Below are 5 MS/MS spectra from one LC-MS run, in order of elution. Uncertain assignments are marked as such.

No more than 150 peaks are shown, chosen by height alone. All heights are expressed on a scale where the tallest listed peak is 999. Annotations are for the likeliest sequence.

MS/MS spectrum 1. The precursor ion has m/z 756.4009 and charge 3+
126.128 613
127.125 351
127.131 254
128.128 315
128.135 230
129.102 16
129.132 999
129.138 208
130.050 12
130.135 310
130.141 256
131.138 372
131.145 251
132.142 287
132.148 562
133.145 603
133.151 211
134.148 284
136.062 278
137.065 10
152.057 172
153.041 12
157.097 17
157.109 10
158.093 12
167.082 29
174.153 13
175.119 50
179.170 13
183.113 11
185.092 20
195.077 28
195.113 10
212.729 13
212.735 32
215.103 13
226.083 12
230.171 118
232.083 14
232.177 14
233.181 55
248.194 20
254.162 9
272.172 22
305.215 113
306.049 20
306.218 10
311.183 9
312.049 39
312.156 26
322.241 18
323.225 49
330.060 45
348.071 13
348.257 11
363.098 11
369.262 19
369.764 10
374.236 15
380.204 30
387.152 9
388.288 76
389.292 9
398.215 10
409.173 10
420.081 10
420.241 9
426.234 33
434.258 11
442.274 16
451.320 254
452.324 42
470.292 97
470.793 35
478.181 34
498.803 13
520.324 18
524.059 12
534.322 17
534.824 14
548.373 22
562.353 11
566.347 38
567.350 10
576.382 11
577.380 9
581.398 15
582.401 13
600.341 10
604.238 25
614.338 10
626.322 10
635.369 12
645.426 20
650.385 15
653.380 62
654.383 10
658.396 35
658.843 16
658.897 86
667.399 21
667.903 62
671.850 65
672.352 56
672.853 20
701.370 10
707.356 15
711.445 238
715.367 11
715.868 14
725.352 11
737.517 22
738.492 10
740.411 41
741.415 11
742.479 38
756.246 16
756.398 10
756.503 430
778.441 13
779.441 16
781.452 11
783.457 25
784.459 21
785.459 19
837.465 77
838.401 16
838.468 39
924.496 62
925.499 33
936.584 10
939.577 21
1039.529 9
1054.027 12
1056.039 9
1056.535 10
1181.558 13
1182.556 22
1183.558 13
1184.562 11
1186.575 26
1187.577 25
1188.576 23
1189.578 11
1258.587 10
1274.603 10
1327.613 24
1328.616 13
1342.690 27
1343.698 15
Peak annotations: 451.320 y1+ +K[TMTpro], 566.347 y2+ +D, 653.380 y3+ +S, 740.411 y4+ +S, 837.465 y5+ +P, 924.496 y6+ +S, 1039.529 y7+ +D, 1327.613 y10+ +GAC[Carbamidomethyl], 737.517 b1+ +[TMTpro]-K[TMTpro], 369.262 b1++, 939.577 b3+ +SD, 470.292 b3++, 498.803 b4++ +G, 534.322 b5++ +A, 614.338 b6++ +C[Carbamidomethyl], 1342.690 b7+ +D, 671.850 b7++, 715.367 b8++ +S, 635.369 y3-H2O+, 363.098 int. C[Carbamidomethyl]DS, 387.152 int. DSPS, 305.215 whole tag, 126.128 tag reporter, 127.125 tag reporter, 127.131 tag reporter, 128.128 tag reporter, 128.135 tag reporter, 129.132 tag reporter, 129.138 tag reporter, 130.135 tag reporter, 130.141 tag reporter, 131.138 tag reporter, 131.145 tag reporter, 132.142 tag reporter, 132.148 tag reporter, 133.145 tag reporter, 133.151 tag reporter, 134.148 tag reporter, 306.218 whole tag 13C, 369.764 b1++ 13C, 452.324 y1+ 13C, 470.793 b3++ 13C, 534.824 b5++ 13C, 567.350 y2+ 13C, 654.383 y3+ 13C, 672.352 b7++ 13C, 672.853 b7++ 13C2, 715.868 b8++ 13C, 741.415 y4+ 13C, 838.468 y5+ 13C, 925.499 y6+ 13C, 1328.616 y10+ 13C, 1343.698 b7+ 13C
Leading candidate: [TMTpro]-K[TMTpro]SDGAC[Carbamidomethyl]DSPSSDK[TMTpro] isolated at M+1 (99%)
Backbone bonds with an ion: 11 of 12 | Protein match: Tyrosine-protein kinase BAZ1B (Baz1b, Q9Z277) | Species: Mus musculus

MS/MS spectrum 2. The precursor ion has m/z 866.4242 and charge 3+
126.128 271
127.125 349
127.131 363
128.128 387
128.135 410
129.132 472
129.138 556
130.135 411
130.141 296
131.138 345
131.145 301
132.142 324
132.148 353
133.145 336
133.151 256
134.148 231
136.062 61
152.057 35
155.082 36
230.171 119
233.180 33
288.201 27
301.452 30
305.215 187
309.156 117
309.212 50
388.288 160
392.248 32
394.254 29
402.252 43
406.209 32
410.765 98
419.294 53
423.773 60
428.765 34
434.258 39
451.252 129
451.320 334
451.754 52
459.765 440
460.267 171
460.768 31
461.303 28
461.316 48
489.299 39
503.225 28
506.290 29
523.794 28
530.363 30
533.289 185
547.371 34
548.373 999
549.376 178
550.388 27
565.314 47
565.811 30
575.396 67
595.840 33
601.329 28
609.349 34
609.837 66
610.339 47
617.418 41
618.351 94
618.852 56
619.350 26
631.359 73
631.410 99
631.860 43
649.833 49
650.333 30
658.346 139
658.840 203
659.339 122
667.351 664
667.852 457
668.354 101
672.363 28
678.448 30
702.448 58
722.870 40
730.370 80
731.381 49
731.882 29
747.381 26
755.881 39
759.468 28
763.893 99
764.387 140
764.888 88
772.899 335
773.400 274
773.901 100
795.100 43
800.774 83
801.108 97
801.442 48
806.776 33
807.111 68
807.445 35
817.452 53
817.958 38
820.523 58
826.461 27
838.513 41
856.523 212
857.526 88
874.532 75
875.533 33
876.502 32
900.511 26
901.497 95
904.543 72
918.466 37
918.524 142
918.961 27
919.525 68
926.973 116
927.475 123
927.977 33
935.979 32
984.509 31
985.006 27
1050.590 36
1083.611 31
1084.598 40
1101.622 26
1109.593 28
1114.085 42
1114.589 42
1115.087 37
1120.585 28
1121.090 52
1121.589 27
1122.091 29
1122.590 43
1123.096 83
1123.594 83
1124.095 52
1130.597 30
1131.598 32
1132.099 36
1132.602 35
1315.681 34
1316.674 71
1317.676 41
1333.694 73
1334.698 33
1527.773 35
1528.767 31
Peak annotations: 451.320 y1+ +K[TMTpro], 548.373 y2+ +P, 461.316 b1+ +[TMTpro]-R, 617.418 b2+ +R, 309.212 b2++, 402.252 b3++ +W, 918.524 b4+ +D, 459.765 b4++, 523.794 b5++ +Q, 609.837 b7++ +TA, 1333.694 b8+ +D, 667.351 b8++, 530.363 y2-H2O+, 631.410 y3-H3PO4+, 702.448 y4-H3PO4+, 759.468 y5-H3PO4+, 856.523 y6-H3PO4+, 428.765 y6-H3PO4++, 900.511 b4-H2O+, 901.497 b4-NH3+, 451.252 b4-NH3++, 1130.597 b6-NH3+, 565.314 b6-H2O++, 601.329 b7-NH3++, 1315.681 b8-H2O+, 1316.674 b8-NH3+, 658.346 b8-H2O++, 658.840 b8-NH3++, 722.870 b9-NH3++, 772.899 b10-H3PO4++, 155.082 int. PG, 305.215 whole tag, 126.128 tag reporter, 127.125 tag reporter, 127.131 tag reporter, 128.128 tag reporter, 128.135 tag reporter, 129.132 tag reporter, 129.138 tag reporter, 130.135 tag reporter, 130.141 tag reporter, 131.138 tag reporter, 131.145 tag reporter, 132.142 tag reporter, 132.148 tag reporter, 133.145 tag reporter, 133.151 tag reporter, 134.148 tag reporter, 451.754 b4-NH3++ 13C, 460.267 b4++ 13C, 460.768 b4++ 13C2, 549.376 y2+ 13C, 565.811 b6-H2O++ 13C, 610.339 b7++ 13C, 659.339 b8-NH3++ 13C, 667.852 b8++ 13C, 668.354 b8++ 13C2, 773.400 b10-H3PO4++ 13C, 773.901 b10-H3PO4++ 13C2, 857.526 y6-H3PO4+ 13C, 919.525 b4+ 13C, 1131.598 b6-NH3+ 13C, 1132.602 b6-NH3+ 13C2, 1317.676 b8-NH3+ 13C, 1334.698 b8+ 13C
Leading candidate: [TMTpro]-RRWDQTADQT[Phospho]PGAT[Phospho]PK[TMTpro] isolated at M+1 (99%)
Backbone bonds with an ion: 9 of 15 | Protein match: Splicing factor 3B subunit 1 (Sf3b1, Q99NB9) | Species: Mus musculus

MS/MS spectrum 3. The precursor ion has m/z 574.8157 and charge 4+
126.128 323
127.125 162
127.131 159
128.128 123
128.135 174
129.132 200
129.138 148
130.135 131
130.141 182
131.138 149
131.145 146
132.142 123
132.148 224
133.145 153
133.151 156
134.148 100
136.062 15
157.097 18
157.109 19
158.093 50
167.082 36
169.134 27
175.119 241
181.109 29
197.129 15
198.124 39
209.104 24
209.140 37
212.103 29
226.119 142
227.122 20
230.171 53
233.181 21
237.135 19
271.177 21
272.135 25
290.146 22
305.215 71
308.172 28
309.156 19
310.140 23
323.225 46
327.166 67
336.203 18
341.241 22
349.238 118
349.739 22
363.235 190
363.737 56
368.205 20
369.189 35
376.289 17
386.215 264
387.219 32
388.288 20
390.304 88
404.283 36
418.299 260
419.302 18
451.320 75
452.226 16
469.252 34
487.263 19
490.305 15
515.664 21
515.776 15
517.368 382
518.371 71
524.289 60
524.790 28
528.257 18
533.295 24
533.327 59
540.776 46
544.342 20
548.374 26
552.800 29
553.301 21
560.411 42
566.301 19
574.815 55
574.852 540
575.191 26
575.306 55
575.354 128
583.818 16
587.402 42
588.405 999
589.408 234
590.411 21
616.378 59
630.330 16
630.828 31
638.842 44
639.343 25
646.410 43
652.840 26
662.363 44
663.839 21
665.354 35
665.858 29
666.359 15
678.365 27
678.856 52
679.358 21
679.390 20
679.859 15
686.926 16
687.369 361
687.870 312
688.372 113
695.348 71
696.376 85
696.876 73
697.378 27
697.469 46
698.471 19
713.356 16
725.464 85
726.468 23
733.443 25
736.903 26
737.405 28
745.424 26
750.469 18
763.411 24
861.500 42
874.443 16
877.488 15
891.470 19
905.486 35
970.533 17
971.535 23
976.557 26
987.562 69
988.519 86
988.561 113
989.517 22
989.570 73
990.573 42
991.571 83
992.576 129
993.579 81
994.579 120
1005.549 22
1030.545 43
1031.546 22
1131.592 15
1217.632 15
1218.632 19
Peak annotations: 175.119 y1+ +R, 386.215 y3+ +PN, 487.263 y4+ +T, 713.356 y6+ +PE, 533.295 y9++ +PVR, 418.299 b1+ +[TMTpro]-I, 517.368 b2+ +V, 588.405 b3+ +A, 725.464 b4+ +H, 363.235 b4++, 157.109 y1-H2O+, 158.093 y1-NH3+, 272.135 y2-NH3+, 368.205 y3-H2O+, 369.189 y3-NH3+, 469.252 y4-H2O+, 695.348 y6-H2O+, 524.289 y9-H2O++, 638.842 y11-H3PO4++, 687.369 y12-H3PO4++, 736.903 y13-H3PO4++, 390.304 a1+, 560.411 a3+, 697.469 a4+, 169.134 int. VP-CO, 181.109 int. AH-CO, 197.129 int. VP, 198.124 int. PQ-CO, 209.104 int. AH, 209.140 int. HV-CO, 212.103 int. PN, 226.119 int. PQ, 237.135 int. HV, 308.172 int. VAH, 305.215 whole tag, 126.128 tag reporter, 127.125 tag reporter, 127.131 tag reporter, 128.128 tag reporter, 128.135 tag reporter, 129.132 tag reporter, 129.138 tag reporter, 130.135 tag reporter, 130.141 tag reporter, 131.138 tag reporter, 131.145 tag reporter, 132.142 tag reporter, 132.148 tag reporter, 133.145 tag reporter, 133.151 tag reporter, 134.148 tag reporter, 227.122 int. PQ 13C, 363.737 b4++ 13C, 387.219 y3+ 13C, 419.302 b1+ 13C, 518.371 b2+ 13C, 524.790 y9-H2O++ 13C, 589.408 b3+ 13C, 590.411 b3+ 13C2, 639.343 y11-H3PO4++ 13C, 687.870 y12-H3PO4++ 13C, 688.372 y12-H3PO4++ 13C2, 698.471 a4+ 13C, 726.468 b4+ 13C, 737.405 y13-H3PO4++ 13C
Leading candidate: [TMTpro]-IVAHVPQT[Phospho]PVRPETPNR isolated at M+1 (90%) / [TMTpro]-IVAHVPQTPVRPET[Phospho]PNR isolated at M+1 (5%)
Backbone bonds with an ion: 9 of 16 | Protein match: Transcription initiation factor TFIID subunit 3 (Taf3, Q5HZG4) | Species: Mus musculus

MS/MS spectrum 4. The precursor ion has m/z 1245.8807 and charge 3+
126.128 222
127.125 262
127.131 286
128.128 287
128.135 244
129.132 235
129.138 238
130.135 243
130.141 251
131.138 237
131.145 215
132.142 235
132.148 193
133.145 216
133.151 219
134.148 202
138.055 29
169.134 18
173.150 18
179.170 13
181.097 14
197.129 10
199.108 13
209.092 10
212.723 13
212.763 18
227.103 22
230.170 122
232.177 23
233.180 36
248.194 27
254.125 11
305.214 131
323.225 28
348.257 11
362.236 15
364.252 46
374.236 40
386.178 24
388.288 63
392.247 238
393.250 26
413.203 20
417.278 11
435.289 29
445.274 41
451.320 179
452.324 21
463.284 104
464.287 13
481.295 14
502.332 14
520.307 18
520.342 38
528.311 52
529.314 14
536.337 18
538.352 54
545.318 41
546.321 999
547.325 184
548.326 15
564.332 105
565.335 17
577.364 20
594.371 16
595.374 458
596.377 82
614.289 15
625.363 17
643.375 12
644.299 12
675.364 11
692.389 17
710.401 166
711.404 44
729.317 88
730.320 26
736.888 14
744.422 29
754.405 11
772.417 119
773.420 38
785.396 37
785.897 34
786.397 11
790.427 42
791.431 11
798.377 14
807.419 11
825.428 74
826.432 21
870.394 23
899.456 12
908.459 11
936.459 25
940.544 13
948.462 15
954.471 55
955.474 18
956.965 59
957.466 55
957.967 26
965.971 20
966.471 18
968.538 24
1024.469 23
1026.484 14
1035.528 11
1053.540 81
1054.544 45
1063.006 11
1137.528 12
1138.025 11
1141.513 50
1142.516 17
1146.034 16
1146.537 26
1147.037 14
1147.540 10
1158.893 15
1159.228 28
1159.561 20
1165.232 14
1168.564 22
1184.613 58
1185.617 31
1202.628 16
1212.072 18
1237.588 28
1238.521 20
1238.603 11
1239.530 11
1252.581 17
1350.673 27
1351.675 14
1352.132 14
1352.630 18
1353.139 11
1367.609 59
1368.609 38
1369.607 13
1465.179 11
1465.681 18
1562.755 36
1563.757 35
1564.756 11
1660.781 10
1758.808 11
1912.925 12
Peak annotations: 451.320 y1+ +K[TMTpro], 538.352 y2+ +S, 595.374 y3+ +G, 710.401 y4+ +D, 825.428 y5+ +D, 954.471 y6+ +E, 1053.540 y7+ +V, 1168.564 y8+ +D, 392.247 b1+ +[TMTpro]-S, 463.284 b2+ +A, 644.299 b3+ +T[Phospho], 870.394 b5+ +PE, 520.342 y2-H2O+, 577.364 y3-H2O+, 692.389 y4-H2O+, 807.419 y5-H2O+, 936.459 y6-H2O+, 1035.528 y7-H2O+, 1237.588 y9-H3PO4+, 1350.673 y10-H3PO4+, 445.274 b2-H2O+, 546.321 b3-H3PO4+, 643.375 b4-H3PO4+, 772.417 b5-H3PO4+, 968.538 b7-H3PO4+, 1184.613 b9-H3PO4+, 785.396 b12-H3PO4++, 899.456 b14-H3PO4++, 1912.925 b15-H3PO4+, 956.965 b15-H3PO4++, 364.252 a1+, 435.289 a2+, 169.134 int. PV-CO, 197.129 int. PV, 199.108 int. PE-CO, 209.092 int. PE-H2O, 227.103 int. PE, 386.178 int. DNR, 413.203 int. PVTD, 305.214 whole tag, 126.128 tag reporter, 127.125 tag reporter, 127.131 tag reporter, 128.128 tag reporter, 128.135 tag reporter, 129.132 tag reporter, 129.138 tag reporter, 130.135 tag reporter, 130.141 tag reporter, 131.138 tag reporter, 131.145 tag reporter, 132.142 tag reporter, 132.148 tag reporter, 133.145 tag reporter, 133.151 tag reporter, 134.148 tag reporter, 393.250 b1+ 13C, 452.324 y1+ 13C, 464.287 b2+ 13C, 547.325 b3-H3PO4+ 13C, 548.326 b3-H3PO4+ 13C2, 596.377 y3+ 13C, 711.404 y4+ 13C, 773.420 b5-H3PO4+ 13C, 785.897 b12-H3PO4++ 13C, 786.397 b12-H3PO4++ 13C2, 826.432 y5+ 13C, 955.474 y6+ 13C, 957.466 b15-H3PO4++ 13C, 957.967 b15-H3PO4++ 13C2, 1054.544 y7+ 13C, 1185.617 b9-H3PO4+ 13C, 1351.675 y10-H3PO4+ 13C
Leading candidate: [TMTpro]-SAT[Phospho]PEPVTDNRDVEDM[Oxidation]ELS[Phospho]DVEDDGSK[TMTpro] isolated at M+1 (95%)
Backbone bonds with an ion: 12 of 26 | Protein match: Regulation of nuclear pre-mRNA domain-containing protein 2 (Rprd2, Q6NXI6) | Species: Mus musculus

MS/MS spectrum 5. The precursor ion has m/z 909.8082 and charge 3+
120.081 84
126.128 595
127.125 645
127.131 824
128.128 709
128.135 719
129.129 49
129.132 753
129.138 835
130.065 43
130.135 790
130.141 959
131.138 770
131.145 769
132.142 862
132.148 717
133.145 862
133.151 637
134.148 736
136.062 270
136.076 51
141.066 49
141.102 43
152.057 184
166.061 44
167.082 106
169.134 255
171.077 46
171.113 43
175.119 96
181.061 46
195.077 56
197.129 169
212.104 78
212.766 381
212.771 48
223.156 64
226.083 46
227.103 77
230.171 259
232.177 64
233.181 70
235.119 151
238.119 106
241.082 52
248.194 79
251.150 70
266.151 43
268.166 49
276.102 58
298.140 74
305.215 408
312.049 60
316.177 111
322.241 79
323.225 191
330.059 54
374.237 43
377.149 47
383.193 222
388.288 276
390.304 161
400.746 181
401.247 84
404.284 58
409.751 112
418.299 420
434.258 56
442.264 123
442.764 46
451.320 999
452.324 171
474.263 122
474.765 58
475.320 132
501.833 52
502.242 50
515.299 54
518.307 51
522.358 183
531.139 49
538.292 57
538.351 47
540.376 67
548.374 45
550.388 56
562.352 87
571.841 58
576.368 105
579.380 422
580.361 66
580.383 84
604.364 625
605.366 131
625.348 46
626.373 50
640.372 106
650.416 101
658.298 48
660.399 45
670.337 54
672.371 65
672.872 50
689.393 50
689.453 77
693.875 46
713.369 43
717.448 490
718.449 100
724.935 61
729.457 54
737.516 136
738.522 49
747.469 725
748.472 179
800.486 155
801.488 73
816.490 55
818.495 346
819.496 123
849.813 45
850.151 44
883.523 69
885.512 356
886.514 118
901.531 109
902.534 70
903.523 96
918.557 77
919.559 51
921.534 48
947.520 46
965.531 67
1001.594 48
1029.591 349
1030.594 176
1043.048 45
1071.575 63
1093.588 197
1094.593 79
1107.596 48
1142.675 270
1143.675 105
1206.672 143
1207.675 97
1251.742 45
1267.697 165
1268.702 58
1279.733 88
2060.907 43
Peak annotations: 451.320 y1+ +K[TMTpro], 522.358 y2+ +A, 579.380 y3+ +G, 650.416 y4+ +A, 747.469 y5+ +P, 374.237 y5++, 418.299 b1+ +[TMTpro]-L, 475.320 b2+ +G, 604.364 b3+ +E, 717.448 b4+ +L, 818.495 b5+ +T, 562.352 y3-NH3+, 816.490 y6-H3PO4+, 903.523 y7-H3PO4+, 800.486 b5-H2O+, 390.304 a1+, 576.368 a3+, 689.453 a4+, 305.215 whole tag, 126.128 tag reporter, 127.125 tag reporter, 127.131 tag reporter, 128.128 tag reporter, 128.135 tag reporter, 129.129 tag reporter, 129.132 tag reporter, 129.138 tag reporter, 130.135 tag reporter, 130.141 tag reporter, 131.138 tag reporter, 131.145 tag reporter, 132.142 tag reporter, 132.148 tag reporter, 133.145 tag reporter, 133.151 tag reporter, 134.148 tag reporter, 452.324 y1+ 13C, 580.383 y3+ 13C, 605.366 b3+ 13C, 718.449 b4+ 13C, 748.472 y5+ 13C, 801.488 b5-H2O+ 13C, 819.496 b5+ 13C
Leading candidate: [TMTpro]-LGELTMQLHPVSDSS[Phospho]PAGAK[TMTpro] isolated at M+1 (65%) / [TMTpro]-LGELTMQLHPVS[Phospho]DSSPAGAK[TMTpro] isolated at M+1 (30%) / [TMTpro]-LGELTMQLHPVSDS[Phospho]SPAGAK[TMTpro] isolated at M+1 (5%)
Protein match: BPTF-associated chromatin complex component 1 (Bacc1, Q9DCT6) | Species: Mus musculus

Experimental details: The specimen is from Mus musculus. Sample conditions: run type: fraction series; material: leukemia cells from xenograft; health: CRLF2-rearranged Ph-like B-cell acute lymphoblastic leukemia; treatment: ruxolitinib in vivo; extract: TiO2 phosphopeptide enrichment; mixed channels: ruxolitinib 0, 3, 7, 28, 56 days in two xenograft models; fraction: 4. The peptides come from proteins digested with trypsin. Acquisition: HCD on Q Exactive HF.